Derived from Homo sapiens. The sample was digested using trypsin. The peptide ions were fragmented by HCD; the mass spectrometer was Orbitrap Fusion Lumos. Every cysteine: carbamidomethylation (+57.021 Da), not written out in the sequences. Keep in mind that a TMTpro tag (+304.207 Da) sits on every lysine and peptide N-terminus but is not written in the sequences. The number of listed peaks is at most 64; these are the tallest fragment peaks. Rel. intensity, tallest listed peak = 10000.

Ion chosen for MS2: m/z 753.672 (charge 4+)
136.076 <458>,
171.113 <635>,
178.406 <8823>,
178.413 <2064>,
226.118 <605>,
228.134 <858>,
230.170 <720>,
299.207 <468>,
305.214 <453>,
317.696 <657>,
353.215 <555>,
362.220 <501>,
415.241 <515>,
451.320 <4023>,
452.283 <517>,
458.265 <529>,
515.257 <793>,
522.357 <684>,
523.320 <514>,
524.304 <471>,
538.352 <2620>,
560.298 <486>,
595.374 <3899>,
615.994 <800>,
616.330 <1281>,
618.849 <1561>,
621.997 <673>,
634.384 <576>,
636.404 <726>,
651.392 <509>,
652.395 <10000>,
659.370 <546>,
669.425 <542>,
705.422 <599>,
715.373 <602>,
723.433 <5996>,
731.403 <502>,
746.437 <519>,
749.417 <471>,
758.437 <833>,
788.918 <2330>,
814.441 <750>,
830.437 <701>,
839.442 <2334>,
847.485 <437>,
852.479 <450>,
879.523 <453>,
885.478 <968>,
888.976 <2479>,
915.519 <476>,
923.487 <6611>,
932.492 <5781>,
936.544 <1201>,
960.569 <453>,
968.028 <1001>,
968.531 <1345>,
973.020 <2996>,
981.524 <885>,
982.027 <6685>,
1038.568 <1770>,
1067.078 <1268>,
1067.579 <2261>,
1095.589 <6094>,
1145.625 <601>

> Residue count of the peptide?
The peptide has 24 residues.

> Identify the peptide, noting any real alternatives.
  FALSEEVRPQDTVSVIGGVAGGSK [firm]

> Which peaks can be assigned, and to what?
internal IG at 171.113, internal PQ at 226.118, internal IGG at 228.134, whole tag at 305.214, y4-H2O²⁺ at 317.696, y5-H2O²⁺ at 353.215, y5²⁺ at 362.220, y1 at 451.320, b1 at 452.283, b2 at 523.320, y2 at 538.352, y3 at 595.374, b8²⁺ at 618.849, y4-H2O at 634.384, b3 at 636.404, y4 at 652.395, b4-H2O at 705.422, b4 at 723.433, b10²⁺ at 731.403, p-NH3⁴⁺ at 749.417, b11²⁺ at 788.918, b12-H2O²⁺ at 830.437, b12²⁺ at 839.442, b5 at 852.479, y7 at 879.523, b13²⁺ at 888.976, b14-H2O²⁺ at 923.487, b14²⁺ at 932.492, y8 at 936.544, b15-H2O²⁺ at 973.020, b6 at 981.524, b15²⁺ at 982.027, b16²⁺ at 1038.568, b17²⁺ at 1067.078, b17²⁺ isotope at 1067.579, b18²⁺ at 1095.589